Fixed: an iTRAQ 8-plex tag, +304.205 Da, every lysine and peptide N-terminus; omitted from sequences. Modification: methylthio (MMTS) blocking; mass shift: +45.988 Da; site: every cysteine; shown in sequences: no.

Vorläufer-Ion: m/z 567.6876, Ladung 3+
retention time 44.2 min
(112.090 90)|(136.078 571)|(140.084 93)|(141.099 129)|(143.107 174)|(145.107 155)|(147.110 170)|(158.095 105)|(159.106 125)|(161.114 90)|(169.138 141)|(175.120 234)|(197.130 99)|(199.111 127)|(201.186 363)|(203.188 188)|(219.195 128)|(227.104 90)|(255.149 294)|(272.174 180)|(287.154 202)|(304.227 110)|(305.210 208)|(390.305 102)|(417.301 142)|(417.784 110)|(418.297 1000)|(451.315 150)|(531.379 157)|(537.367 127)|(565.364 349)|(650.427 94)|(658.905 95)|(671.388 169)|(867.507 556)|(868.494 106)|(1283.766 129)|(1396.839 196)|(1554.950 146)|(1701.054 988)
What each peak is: y1 +R = 175.120 | y2 +P = 272.174 | y6 = 671.388 | y8 +PV = 867.507 | y11 +LFR = 1283.766 | b1 +I = 418.297 | b2 +L = 531.379 | b4^2+ +FR = 417.784 | b9^2+ = 658.905 | y1-17 = 158.095 | y2-17 = 255.149 | a1 = 390.305 | precursor = 1701.054
Possible peptides:
#1 ILFRPVASQLPR, very strong
Modifications: only the fixed ones | Formula: C72[13C]7H133N22[15N]O18 | Precursor mass error: +0.3 ppm | Intensity explained: 47% | Bond coverage: 7 of 11 | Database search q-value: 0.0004 | Measured neutral mass: 1700.041 Da

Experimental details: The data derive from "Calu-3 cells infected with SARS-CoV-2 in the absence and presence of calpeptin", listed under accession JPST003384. organism=Homo sapiens. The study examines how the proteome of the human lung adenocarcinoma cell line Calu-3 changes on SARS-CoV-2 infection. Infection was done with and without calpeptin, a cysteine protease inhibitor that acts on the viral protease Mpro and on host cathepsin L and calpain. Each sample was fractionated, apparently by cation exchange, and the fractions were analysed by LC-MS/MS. The sample: strain: Calu-3; material: cells. The proteins underwent trypsin digestion. The mass spectrometer used for acquisition was TripleTOF 5600.